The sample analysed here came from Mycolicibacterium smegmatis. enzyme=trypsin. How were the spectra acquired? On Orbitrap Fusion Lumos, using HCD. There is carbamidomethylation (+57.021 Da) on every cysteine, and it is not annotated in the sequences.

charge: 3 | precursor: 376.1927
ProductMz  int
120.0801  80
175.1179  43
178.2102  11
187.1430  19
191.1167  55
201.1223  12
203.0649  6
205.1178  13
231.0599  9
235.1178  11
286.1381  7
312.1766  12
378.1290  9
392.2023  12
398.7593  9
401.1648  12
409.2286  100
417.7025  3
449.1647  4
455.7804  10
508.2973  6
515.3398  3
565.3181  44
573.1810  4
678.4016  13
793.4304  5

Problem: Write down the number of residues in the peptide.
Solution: Residue count: 10.

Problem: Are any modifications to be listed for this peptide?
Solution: The answer is no.

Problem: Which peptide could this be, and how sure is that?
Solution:
  AFDDLGVPHR [near certain]

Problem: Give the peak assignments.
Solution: 409.2286 y_3 | 120.0801 immonium F | 191.1167 a_2 | 565.3181 y_5 | 175.1179 y_1 | 205.1178 y_3++ | 678.4016 y_6 | 401.1648 internal DDLG | 312.1766 y_2 | 392.2023 y_3-NH3 | 235.1178 internal PH | 378.1290 internal FDD | 231.0599 internal DD | 286.1381 internal DLG | 203.0649 internal DD-CO | 508.2973 y_4 | 793.4304 y_7 | 449.1647 b_4

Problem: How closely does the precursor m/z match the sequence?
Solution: The expected m/z is 376.1928, making the error -0.4 ppm.

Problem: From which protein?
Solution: DoxX-like family protein (MSMEI_3075, I7GAL3), residues 31 to 40; it is shared, with other genes numbering 1.

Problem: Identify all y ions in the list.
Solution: y1, y2, y3, y4, y5, y6 and y7.

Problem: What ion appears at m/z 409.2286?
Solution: Peak at m/z 409.2286, assigned y_3: the last 3 residues (PHR), charge 1+.